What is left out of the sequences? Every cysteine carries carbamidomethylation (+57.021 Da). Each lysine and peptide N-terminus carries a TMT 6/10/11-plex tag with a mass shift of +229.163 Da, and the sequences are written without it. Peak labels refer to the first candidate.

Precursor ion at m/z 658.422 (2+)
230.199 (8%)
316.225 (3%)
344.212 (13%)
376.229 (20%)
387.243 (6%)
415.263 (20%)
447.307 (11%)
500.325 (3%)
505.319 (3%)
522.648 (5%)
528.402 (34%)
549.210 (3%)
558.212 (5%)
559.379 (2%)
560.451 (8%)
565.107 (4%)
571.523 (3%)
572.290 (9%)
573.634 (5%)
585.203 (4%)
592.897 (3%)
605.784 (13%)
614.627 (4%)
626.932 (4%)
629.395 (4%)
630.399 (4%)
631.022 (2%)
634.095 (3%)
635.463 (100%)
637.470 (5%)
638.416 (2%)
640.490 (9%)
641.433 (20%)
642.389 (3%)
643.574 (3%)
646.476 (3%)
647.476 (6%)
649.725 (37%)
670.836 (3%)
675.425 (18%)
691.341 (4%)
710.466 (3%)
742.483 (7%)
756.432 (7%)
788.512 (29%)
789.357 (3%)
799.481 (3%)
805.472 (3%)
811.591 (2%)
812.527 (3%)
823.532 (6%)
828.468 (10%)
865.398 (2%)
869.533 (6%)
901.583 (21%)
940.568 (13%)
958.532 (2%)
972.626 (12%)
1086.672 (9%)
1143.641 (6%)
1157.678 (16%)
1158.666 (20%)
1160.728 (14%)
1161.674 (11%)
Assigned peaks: {"y2": 447.307, "y4": 675.425, "y5": 788.512, "y6": 901.583, "y7": 972.626, "b1": 344.212, "b2": 415.263, "b4": 641.433, "b5": 756.432, "b6": 869.533, "b7": 940.568, "a1": 316.225, "a3": 500.325}
Peptide candidates:
1. NALLS[Formyl]LAK, probability 0.90
Explained intensity: 28%
Organism: Homo sapiens
Precursor neutral mass: 1314.829 Da
Order not fixed by the main ion series: none

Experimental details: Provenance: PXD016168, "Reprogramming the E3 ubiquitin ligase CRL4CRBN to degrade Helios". The sample comes from Homo sapiens. The sample: run type: fraction series; strain: Jurkat; material: cells; health: T-cell acute lymphoblastic leukemia cell line; time: 4 hours; tmt channels: vehicle (DMSO) x3, ALV1 1 µM, ALV2 1 µM; fraction: 2. Digest: trypsin. The fragmentation method was CID, and the measurements were made on Orbitrap Fusion Lumos.